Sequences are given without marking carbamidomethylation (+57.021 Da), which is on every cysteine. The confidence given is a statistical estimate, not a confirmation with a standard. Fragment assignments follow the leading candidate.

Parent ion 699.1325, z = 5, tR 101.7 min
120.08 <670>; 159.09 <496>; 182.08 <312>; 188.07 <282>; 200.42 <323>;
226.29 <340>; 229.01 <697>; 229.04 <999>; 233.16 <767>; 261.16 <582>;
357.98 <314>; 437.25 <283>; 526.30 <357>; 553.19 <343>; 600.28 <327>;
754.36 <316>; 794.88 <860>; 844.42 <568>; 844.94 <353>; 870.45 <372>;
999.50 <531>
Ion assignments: 526.30 (y4), 870.45 (y7 +CAL), 999.50 (y8 +E), 261.16 (b2 +IF), 794.88 (b13(2+)), 600.28 (y10-H2O(2+)), 233.16 (a2), 120.08 (F immonium), 159.09 (W immonium)
Rank 1: IFLQDIKKPDCDDWESGLNAM[+15.9949]ECALHLEK (60%); or something else (40%)
Measured neutral mass: 3490.626 Da

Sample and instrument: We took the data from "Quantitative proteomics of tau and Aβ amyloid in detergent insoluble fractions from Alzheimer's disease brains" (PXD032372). Sample source (organism): Homo sapiens. Experimental condition: material: frontal cortex; clinical group: Alzheimer's disease. Digestion of the proteins employed trypsin. Run on Orbitrap Eclipse, fragmented with HCD.